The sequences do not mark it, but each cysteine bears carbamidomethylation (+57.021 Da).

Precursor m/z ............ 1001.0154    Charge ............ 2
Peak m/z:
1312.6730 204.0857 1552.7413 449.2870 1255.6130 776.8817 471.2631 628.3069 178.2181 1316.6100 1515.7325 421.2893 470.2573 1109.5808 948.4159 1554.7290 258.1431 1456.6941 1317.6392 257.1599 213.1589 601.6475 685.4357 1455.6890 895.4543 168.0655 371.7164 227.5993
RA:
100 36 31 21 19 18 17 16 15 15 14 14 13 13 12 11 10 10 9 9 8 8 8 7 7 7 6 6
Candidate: VLVHPPQDGEDEPTLVQK
Confidence: low, 60%
Observed mass: 2000.016 Da
Assignments: 213.1589 (b2), 257.1599 (y2-H2O), 258.1431 (y2-NH3), 421.2893 (a4), 449.2870 (b4), 685.4357 (y6), 776.8817 (y14(2+)), 1316.6100 (b12), 1455.6890 (y13), 1456.6941 (y13 isotope), 1552.7413 (y14)

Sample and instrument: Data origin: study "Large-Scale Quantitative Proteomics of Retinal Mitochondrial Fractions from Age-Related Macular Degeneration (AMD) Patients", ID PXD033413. The biological source of the sample is Homo sapiens. Sample details: material: retinal pigment epithelium, organelle-enriched fraction; clinical group: no AMD (Minnesota Grading System stage 1). Enzyme: trypsin. Note that the instrument was Orbitrap Fusion Lumos.